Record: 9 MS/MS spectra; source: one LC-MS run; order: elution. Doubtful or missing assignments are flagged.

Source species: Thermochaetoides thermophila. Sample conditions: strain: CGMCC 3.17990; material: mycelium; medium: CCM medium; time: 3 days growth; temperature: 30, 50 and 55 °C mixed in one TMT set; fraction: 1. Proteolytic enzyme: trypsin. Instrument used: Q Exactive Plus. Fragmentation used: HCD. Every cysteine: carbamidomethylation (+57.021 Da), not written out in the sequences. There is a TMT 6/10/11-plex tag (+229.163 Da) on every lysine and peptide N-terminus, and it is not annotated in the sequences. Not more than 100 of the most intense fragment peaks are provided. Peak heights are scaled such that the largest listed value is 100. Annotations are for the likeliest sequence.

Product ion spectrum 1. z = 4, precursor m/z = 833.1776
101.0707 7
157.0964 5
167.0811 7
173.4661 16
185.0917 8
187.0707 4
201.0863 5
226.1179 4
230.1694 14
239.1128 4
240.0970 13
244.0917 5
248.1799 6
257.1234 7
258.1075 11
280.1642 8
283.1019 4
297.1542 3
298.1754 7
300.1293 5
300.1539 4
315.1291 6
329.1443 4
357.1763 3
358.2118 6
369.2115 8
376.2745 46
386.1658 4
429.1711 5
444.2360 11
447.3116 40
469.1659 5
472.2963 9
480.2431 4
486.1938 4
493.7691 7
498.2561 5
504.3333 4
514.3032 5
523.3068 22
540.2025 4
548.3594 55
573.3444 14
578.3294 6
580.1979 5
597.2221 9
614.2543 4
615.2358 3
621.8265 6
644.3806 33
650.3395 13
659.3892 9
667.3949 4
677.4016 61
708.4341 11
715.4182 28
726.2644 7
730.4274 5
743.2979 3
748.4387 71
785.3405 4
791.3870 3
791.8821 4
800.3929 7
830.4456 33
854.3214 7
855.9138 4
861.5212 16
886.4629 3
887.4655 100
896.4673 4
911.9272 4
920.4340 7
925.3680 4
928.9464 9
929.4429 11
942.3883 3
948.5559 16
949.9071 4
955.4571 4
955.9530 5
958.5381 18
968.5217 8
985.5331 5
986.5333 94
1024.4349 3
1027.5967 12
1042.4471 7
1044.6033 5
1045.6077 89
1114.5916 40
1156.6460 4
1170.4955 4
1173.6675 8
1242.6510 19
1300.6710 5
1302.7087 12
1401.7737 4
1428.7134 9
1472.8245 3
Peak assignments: 376.2745 (y1) | 447.3116 (y2) | 548.3594 (y3) | 677.4016 (y4) | 748.4387 (y5) | 861.5212 (y6) | 948.5559 (y7) | 1045.6077 (y8) | 523.3068 (y8++) | 1173.6675 (y9) | 1302.7087 (y10) | 1401.7737 (y11) | 1472.8245 (y12) | 472.2963 (b2) | 573.3444 (b3) | 644.3806 (b4) | 715.4182 (b5) | 830.4456 (b6) | 887.4655 (b7) | 986.5333 (b8) | 1114.5916 (b9) | 1242.6510 (b10) | 1428.7134 (b12) | 659.3892 (y4-H2O) | 730.4274 (y5-H2O) | 1027.5967 (y8-H2O) | 514.3032 (y8-H2O++) | 1156.6460 (y9-NH3) | 578.3294 (y9-H2O++) | 968.5217 (b8-H2O) | 958.5381 (a8) | 157.0964 (int. GV) | 167.0811 (int. PS-H2O) | 185.0917 (int. PS) | 187.0707 (int. AD) | 201.0863 (int. EA) | 226.1179 (int. QP) | 240.0970 (int. QE-H2O) | 244.0917 (int. EN) | 257.1234 (int. QQ) | 258.1075 (int. QE) | 280.1642 (int. PSL-H2O) | 298.1754 (int. PSL) | 300.1293 (int. NGQ) | 300.1539 (int. EAV) | 315.1291 (int. QGE) | 329.1443 (int. QEA) | 357.1763 (int. VEQ) | 369.2115 (int. PSLA) | 386.1658 (int. GQEA) | 429.1711 (int. QGEN) | 498.2561 (int. PSLAE) | 101.0707 (imm Q) | 230.1694 (cleaved tag)
Best match: EITAADGVQQGENGQEAVEQPSLAETAK as its M+1 isotope
Confidence in the match: secure
Molecular formula: C134[13C]8H232N36[15N]2O53
Backbone bonds with an ion: 22 of 27
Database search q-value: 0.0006
From protein: Acetolactate synthase small subunit-like protein (CTHT_0008710, G0S046)
Protein positions: 193-220
Organism: Chaetomium thermophilum

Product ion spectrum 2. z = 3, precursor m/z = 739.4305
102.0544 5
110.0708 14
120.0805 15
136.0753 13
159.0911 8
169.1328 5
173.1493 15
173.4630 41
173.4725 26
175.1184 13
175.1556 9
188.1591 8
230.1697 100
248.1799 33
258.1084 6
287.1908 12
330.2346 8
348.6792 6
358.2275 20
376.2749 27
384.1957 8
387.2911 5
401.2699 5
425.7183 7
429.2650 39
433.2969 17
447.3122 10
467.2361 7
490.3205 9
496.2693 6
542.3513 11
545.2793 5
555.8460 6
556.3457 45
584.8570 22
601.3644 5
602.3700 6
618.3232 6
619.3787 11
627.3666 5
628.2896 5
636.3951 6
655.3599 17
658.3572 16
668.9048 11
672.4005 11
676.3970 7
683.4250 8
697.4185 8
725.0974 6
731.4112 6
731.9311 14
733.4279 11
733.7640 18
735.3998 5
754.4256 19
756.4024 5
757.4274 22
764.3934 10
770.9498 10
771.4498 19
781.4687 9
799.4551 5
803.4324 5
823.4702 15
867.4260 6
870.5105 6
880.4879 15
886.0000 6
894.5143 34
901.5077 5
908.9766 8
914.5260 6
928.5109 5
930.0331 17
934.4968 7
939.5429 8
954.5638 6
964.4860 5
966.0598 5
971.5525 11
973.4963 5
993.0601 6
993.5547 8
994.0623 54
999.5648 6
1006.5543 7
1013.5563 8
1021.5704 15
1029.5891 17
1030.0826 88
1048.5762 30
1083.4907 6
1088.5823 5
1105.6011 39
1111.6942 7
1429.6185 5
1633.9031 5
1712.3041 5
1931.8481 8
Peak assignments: no assignments
Best match: unidentified

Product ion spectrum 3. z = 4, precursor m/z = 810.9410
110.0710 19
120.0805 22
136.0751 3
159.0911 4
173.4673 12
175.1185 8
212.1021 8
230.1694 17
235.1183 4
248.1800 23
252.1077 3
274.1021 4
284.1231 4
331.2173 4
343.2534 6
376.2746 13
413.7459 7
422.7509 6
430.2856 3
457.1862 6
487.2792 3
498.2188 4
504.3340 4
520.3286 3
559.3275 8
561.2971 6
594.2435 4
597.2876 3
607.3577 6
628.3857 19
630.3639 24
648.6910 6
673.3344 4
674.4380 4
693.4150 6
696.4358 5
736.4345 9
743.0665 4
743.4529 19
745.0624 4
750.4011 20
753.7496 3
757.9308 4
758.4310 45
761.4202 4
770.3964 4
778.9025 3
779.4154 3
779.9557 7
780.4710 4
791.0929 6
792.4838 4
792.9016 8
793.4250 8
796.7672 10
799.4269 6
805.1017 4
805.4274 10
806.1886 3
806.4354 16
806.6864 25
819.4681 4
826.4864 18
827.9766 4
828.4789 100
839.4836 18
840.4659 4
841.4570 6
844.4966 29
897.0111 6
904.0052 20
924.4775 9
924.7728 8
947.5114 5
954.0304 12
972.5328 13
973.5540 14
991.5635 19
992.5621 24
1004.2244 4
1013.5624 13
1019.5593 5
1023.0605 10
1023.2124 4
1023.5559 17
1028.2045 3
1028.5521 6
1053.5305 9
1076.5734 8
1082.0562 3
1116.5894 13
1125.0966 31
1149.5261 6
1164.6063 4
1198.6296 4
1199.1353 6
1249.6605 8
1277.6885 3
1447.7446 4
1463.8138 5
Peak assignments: 175.1185 (y1) | 561.2971 (y5) | 1013.5624 (y9) | 736.4345 (y11++) | 779.9557 (y12++) | 828.4789 (y13++) | 897.0111 (y14++) | 954.0304 (y15++) | 1019.5593 (y16++) | 1076.5734 (y17++) | 1125.0966 (y18++) | 750.4011 (y18+++) | 1198.6296 (y19++) | 799.4269 (y19+++) | 331.2173 (b1) | 430.2856 (b2) | 559.3275 (b3) | 630.3639 (b4) | 743.4529 (b5) | 844.4966 (b6) | 991.5635 (b7) | 1447.7446 (b11) | 792.9016 (b12++) | 743.0665 (b16+++) | 819.4681 (y13-H2O++) | 1116.5894 (y18-NH3++) | 826.4864 (b6-H2O) | 973.5540 (b7-H2O) | 806.1886 (precursor-H2O++++) | 806.4354 (precursor-NH3++++) | 212.1021 (int. PN) | 235.1183 (int. HP) | 252.1077 (int. NH) | 274.1021 (int. EGS) | 457.1862 (int. PNMN) | 594.2435 (int. PNMNH) | 110.0710 (imm H) | 120.0805 (imm F) | 230.1694 (cleaved tag) | 806.6864 (precursor-NH3++++ iso1) | 992.5621 (b7 iso1) | 1199.1353 (y19++ iso1)
Best match: TVEAITFPNMNHPSTKPLIEGSLER as its M+1 isotope
Confidence in the match: secure
Molecular formula: C138[13C]8H237N35[15N]2O43S
Backbone bonds with an ion: 17 of 24
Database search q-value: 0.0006
From protein: PH domain-containing protein (CTHT_0043960, G0S8Z2)
Protein positions: 349-373
Organism: Chaetomium thermophilum

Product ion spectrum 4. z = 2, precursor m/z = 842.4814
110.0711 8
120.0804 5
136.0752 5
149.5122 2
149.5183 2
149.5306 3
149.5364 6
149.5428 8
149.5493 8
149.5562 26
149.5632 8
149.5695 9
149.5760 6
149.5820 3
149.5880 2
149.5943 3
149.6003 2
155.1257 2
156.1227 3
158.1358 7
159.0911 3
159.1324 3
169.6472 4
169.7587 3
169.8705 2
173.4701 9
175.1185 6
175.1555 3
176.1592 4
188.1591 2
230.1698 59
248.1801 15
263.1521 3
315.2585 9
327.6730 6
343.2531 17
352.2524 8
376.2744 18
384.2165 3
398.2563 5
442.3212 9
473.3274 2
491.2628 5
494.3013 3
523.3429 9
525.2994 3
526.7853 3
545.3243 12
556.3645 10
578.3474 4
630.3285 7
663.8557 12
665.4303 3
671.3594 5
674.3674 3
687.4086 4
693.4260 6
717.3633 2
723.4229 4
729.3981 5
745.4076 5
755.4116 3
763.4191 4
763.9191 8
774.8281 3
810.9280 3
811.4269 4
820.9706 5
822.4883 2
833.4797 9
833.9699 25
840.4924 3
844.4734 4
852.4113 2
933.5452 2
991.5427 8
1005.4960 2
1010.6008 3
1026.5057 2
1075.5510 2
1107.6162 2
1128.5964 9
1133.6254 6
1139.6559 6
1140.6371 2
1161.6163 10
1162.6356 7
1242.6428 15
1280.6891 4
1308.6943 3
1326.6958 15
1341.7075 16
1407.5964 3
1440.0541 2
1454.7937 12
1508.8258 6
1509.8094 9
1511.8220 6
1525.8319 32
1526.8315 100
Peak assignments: 376.2744 (y1) | 523.3429 (y2) | 674.3674 (y3) | 745.4076 (y4) | 844.4734 (y5) | 991.5427 (y6) | 1128.5964 (y7) | 1242.6428 (y8) | 1341.7075 (y9) | 671.3594 (y9++) | 343.2531 (b1) | 442.3212 (b2) | 556.3645 (b3) | 693.4260 (b4) | 840.4924 (b5) | 1010.6008 (b7) | 1161.6163 (b8) | 1308.6943 (b9) | 822.4883 (b5-H2O) | 315.2585 (a1) | 665.4303 (a4) | 1133.6254 (a8) | 1280.6891 (a9) | 833.4797 (precursor-H2O++) | 833.9699 (precursor-NH3++) | 110.0711 (imm H) | 120.0804 (imm F) | 230.1698 (cleaved tag)
Best match: LVNHFVAEFK with a sodium ion in place of a proton (+21.982 Da); the site is not settled
Confidence in the match: probable
From protein: Heat shock protein 70-like protein (CTHT_0007430, G0RYP6)
Protein positions: 235-244
Organism: Chaetomium thermophilum

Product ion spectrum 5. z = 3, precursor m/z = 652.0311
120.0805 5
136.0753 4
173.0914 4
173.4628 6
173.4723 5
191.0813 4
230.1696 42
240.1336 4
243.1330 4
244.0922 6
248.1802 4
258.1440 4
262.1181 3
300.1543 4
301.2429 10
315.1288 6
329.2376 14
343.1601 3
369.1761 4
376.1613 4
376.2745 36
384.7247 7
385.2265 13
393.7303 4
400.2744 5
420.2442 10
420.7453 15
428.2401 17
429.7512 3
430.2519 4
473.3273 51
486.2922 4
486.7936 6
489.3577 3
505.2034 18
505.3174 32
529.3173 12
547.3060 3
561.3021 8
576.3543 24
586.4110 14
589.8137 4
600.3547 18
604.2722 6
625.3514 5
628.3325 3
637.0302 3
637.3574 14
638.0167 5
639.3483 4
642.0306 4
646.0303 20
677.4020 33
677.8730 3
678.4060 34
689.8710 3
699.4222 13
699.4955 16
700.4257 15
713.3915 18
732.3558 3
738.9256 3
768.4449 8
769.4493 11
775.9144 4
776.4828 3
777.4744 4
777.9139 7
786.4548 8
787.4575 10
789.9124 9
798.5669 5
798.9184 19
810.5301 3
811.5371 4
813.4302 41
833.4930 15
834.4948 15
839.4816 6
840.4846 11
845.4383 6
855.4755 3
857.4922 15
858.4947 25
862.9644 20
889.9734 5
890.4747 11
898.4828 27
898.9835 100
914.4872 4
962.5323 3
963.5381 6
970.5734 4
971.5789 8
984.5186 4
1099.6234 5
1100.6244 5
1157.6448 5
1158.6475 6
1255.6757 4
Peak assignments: no assignments
Best match: unidentified

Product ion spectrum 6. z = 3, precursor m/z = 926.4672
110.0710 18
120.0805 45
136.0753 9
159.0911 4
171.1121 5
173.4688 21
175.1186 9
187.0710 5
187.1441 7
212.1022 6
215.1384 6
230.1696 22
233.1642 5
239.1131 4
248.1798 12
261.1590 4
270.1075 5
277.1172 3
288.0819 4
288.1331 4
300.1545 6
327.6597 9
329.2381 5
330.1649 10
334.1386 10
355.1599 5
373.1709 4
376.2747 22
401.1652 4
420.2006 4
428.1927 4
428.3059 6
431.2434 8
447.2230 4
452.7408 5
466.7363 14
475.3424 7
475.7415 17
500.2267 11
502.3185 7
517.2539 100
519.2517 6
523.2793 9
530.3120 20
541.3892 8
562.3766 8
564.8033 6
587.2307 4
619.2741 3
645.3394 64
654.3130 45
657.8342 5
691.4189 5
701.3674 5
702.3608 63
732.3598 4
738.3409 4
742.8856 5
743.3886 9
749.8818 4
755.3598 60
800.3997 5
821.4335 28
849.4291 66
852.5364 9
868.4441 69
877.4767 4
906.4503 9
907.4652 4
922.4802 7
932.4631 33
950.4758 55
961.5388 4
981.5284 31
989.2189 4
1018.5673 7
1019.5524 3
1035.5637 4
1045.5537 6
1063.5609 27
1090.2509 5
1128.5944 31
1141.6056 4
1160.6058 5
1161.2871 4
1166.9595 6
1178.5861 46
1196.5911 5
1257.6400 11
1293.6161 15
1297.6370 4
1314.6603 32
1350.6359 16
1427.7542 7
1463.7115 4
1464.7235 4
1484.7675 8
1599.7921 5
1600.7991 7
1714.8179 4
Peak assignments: 175.1186 (y1) | 420.2006 (y3) | 517.2539 (y4) | 654.3130 (y5) | 327.6597 (y5++) | 755.3598 (y6) | 868.4441 (y7) | 981.5284 (y8) | 1128.5944 (y9) | 564.8033 (y9++) | 1257.6400 (y10) | 1314.6603 (y11) | 657.8342 (y11++) | 1427.7542 (y12) | 1484.7675 (y13) | 742.8856 (y13++) | 431.2434 (b3) | 530.3120 (b4) | 645.3394 (b5) | 702.3608 (b6) | 849.4291 (b7) | 950.4758 (b8) | 1063.5609 (b9) | 1178.5861 (b10) | 500.2267 (y4-NH3) | 738.3409 (y6-NH3) | 1297.6370 (y11-NH3) | 932.4631 (b8-H2O) | 1045.5537 (b9-H2O) | 502.3185 (a4) | 821.4335 (a7) | 922.4802 (a8) | 1035.5637 (a9) | 171.1121 (int. GL) | 187.0710 (int. GE) | 187.1441 (int. TL-CO) | 212.1022 (int. PN) | 215.1384 (int. TL) | 233.1642 (int. FI-CO) | 239.1131 (int. TH) | 261.1590 (int. FI) | 277.1172 (int. EF) | 300.1545 (int. LGE) | 330.1649 (int. TLD) | 334.1386 (int. GEF) | 447.2230 (int. LGEF) | 110.0710 (imm H) | 120.0805 (imm F) | 230.1696 (cleaved tag) | 743.3886 (y13++ iso1)
Best match: GGSVN[+0.9840]GFTLDNGLGEFILTHPNMR as its M+1 isotope
Confidence in the match: probable
Molecular formula: C119[13C]4H191N32[15N]O38S
Backbone bonds with an ion: 20 of 23
From protein: Fructose-1,6-bisphosphatase (CTHT_0042460, G0SAJ0)
Protein positions: 189-212
Organism: Chaetomium thermophilum

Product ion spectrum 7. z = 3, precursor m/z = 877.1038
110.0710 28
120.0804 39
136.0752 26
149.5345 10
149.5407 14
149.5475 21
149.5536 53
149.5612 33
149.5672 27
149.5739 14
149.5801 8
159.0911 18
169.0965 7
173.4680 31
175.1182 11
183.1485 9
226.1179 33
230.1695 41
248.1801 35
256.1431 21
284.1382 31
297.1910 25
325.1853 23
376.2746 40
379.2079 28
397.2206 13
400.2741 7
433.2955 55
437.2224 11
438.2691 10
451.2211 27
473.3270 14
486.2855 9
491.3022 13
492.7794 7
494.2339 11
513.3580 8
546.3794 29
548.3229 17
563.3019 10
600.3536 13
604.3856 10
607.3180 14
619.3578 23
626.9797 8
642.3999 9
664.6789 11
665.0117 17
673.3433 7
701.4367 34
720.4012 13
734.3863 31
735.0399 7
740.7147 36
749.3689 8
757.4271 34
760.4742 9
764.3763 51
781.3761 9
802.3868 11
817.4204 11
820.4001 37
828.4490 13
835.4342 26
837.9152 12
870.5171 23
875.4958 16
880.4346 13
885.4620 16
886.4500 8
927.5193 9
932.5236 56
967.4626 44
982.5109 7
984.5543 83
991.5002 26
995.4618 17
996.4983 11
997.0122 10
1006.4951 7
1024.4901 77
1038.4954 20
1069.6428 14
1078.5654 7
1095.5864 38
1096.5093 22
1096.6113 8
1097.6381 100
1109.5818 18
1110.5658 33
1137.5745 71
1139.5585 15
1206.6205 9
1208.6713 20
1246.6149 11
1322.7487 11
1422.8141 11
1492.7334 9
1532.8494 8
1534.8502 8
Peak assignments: 376.2746 (y1) | 433.2955 (y2) | 548.3229 (y3) | 619.3578 (y4) | 734.3863 (y5) | 835.4342 (y6) | 995.4618 (y7) | 1096.5093 (y8) | 1492.7334 (y11) | 563.3019 (b3) | 749.3689 (b5) | 820.4001 (b6) | 967.4626 (b7) | 1024.4901 (b8) | 1137.5745 (b9) | 817.4204 (y6-H2O) | 802.3868 (b6-H2O) | 996.4983 (a8) | 1109.5818 (a9) | 397.2206 (int. LPW) | 120.0804 (imm F) | 159.0911 (imm W) | 230.1695 (cleaved tag)
Best match: AFDEGAFGLPWLTCTN[+0.9840]ADGK
Confidence in the match: secure
Molecular formula: C113[13C]8H179N25[15N]2O36S
Backbone bonds with an ion: 14 of 19
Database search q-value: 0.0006
From protein: Glutathione S-transferase kappa (CTHT_0002970, G0RZH4)
Protein positions: 174-193
Organism: Chaetomium thermophilum

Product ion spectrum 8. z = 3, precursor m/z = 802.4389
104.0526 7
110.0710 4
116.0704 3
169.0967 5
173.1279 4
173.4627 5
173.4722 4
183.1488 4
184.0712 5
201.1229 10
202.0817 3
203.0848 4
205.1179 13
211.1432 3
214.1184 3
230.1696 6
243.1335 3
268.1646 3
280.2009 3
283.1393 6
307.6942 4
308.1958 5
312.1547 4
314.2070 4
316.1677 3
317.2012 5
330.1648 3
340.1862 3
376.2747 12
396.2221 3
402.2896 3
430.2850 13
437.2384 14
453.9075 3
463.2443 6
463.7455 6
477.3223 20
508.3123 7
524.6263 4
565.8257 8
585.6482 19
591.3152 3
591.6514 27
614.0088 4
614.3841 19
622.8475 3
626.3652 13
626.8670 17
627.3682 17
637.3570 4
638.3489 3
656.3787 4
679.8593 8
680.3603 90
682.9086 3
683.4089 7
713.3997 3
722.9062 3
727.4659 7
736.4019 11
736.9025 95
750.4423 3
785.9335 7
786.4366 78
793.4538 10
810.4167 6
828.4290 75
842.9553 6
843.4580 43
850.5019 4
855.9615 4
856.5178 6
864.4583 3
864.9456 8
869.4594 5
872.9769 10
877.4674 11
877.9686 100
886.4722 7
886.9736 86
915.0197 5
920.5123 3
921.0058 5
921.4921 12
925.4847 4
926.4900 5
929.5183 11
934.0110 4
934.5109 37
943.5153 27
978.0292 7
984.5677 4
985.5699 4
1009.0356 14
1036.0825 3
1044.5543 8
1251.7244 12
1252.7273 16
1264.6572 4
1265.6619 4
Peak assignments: 205.1179 (y2) | 508.3123 (b5++) | 565.8257 (b6++) | 622.8475 (b7++) | 680.3603 (b8++) | 736.9025 (b9++) | 786.4366 (b10++) | 843.4580 (b11++) | 886.9736 (b12++) | 943.5153 (b13++) | 1009.0356 (b14++) | 1044.5543 (b15++) | 877.9686 (b12-H2O++) | 934.5109 (b13-H2O++) | 173.1279 (int. SI-CO) | 184.0712 (int. NS-H2O) | 201.1229 (int. SI) | 202.0817 (int. NS) | 203.0848 (int. MA) | 214.1184 (int. VN) | 316.1677 (int. IMA) | 104.0526 (imm M) | 230.1696 (cleaved tag)
Best match: ALKEN[+0.9840]DNDIVNSIMALSV
Confidence in the match: probable
Molecular formula: C98[13C]8H179N23[15N]2O35S
Backbone bonds with an ion: 12 of 17
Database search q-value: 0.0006
From protein: Nascent polypeptide-associated complex subunit alpha (CTHT_0014480, G0S1Q9)
Protein positions: 185-202
Organism: Chaetomium thermophilum

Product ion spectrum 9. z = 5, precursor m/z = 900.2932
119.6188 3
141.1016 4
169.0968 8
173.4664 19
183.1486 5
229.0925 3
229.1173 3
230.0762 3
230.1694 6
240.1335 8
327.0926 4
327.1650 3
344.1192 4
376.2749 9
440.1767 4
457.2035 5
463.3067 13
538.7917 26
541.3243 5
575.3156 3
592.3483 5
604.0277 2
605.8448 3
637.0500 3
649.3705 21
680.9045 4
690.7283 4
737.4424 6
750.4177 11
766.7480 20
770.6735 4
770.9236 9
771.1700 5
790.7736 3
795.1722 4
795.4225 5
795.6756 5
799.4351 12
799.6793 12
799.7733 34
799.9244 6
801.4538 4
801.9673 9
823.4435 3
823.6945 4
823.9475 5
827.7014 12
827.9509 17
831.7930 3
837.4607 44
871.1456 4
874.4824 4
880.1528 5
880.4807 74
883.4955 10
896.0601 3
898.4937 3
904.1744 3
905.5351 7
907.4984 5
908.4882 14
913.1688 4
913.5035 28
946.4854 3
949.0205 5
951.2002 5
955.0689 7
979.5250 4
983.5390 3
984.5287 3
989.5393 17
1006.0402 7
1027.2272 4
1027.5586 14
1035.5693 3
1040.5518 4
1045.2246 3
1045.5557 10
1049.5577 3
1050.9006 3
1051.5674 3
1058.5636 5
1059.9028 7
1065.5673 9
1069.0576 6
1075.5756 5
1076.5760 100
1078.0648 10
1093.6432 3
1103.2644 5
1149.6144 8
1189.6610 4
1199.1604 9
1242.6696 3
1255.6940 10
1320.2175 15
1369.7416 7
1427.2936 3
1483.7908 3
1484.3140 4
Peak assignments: 376.2749 (y1) | 463.3067 (y2) | 592.3483 (y3) | 649.3705 (y4) | 750.4177 (y5) | 908.4882 (y7) | 979.5250 (y8) | 1076.5760 (y9) | 538.7917 (y9++) | 1189.6610 (y10) | 1058.5636 (y25+++) | 541.3243 (b5++) | 605.8448 (b6++) | 905.5351 (b9++) | 604.0277 (b9+++) | 955.0689 (b10++) | 637.0500 (b10+++) | 1149.6144 (b13++) | 766.7480 (b13+++) | 1199.1604 (b14++) | 799.7733 (b14+++) | 1255.6940 (b15++) | 1320.2175 (b16++) | 880.4807 (b16+++) | 1369.7416 (b17++) | 913.5035 (b17+++) | 951.2002 (b18+++) | 989.5393 (b19+++) | 1027.5586 (b20+++) | 1065.5673 (b21+++) | 1103.2644 (b22+++) | 141.1016 (int. PA-CO) | 169.0968 (int. PA) | 229.0925 (int. NN) | 229.1173 (int. EV) | 230.0762 (int. ND) | 240.1335 (int. PAA) | 327.1650 (int. PAAS) | 344.1192 (int. DNN) | 457.2035 (int. LDNN) | 230.1694 (cleaved tag)
Best match: HKIEDELEKVCNDVLEVLDNNLIPAASTGESK as its M+1 isotope
Confidence in the match: probable
Molecular formula: C184[13C]16H331N45[15N]4O64S
Backbone bonds with an ion: 23 of 31
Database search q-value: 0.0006
From protein: 14-3-3 domain-containing protein (CTHT_0054160, G0SBN0)
Protein positions: 88-119
Organism: Chaetomium thermophilum